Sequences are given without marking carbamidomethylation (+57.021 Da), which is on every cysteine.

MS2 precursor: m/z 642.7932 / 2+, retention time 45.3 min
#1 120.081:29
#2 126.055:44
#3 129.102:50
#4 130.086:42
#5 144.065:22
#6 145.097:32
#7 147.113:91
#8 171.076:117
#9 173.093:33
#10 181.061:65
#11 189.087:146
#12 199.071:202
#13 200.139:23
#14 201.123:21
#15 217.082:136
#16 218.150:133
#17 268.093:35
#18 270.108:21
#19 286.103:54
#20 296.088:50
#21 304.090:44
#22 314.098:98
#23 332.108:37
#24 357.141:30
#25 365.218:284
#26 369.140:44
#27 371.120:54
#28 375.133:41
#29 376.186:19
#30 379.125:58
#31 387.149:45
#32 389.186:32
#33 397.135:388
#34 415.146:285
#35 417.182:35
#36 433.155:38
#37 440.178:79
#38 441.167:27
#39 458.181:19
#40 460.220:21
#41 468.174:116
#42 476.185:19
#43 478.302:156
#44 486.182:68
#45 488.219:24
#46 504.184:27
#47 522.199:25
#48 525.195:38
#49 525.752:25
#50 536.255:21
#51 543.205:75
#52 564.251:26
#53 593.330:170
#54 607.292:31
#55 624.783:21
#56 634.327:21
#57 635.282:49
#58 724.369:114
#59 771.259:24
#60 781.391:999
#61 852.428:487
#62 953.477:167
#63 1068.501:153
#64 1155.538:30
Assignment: ESN(deam)TAGMDIFAK (almost certain, 99%)
Protein's organism: Homo sapiens | Measured neutral mass: 1283.572 Da
Ion assignments: 781.391 = y7, 852.428 = y8, 415.146 = b4-H2O, 365.218 = y3, 199.071 = b2-H2O, 593.330 = y5, 953.477 = y9, 478.302 = y4, 1068.501 = y10, 189.087 = a2, 217.082 = b2, 218.150 = y2, 724.369 = y6, 314.098 = b3-H2O, 147.113 = y1, 543.205 = b6-H2O, 486.182 = b5-H2O, 129.102 = y1-H2O, 130.086 = y1-NH3, 375.133 = internal-AGMD, 433.155 = b4, 332.108 = b3, 417.182 = internal-GMDI, 173.093 = internal-TA, 145.097 = internal-TA-CO, 1155.538 = y11, 120.081 = imm(F), 525.752 = y10-H2O²⁺, 200.139 = y2-H2O, 201.123 = y2-NH3, 376.186 = internal-DIF

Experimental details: Taxon: Homo sapiens. How were the ions fragmented? By HCD.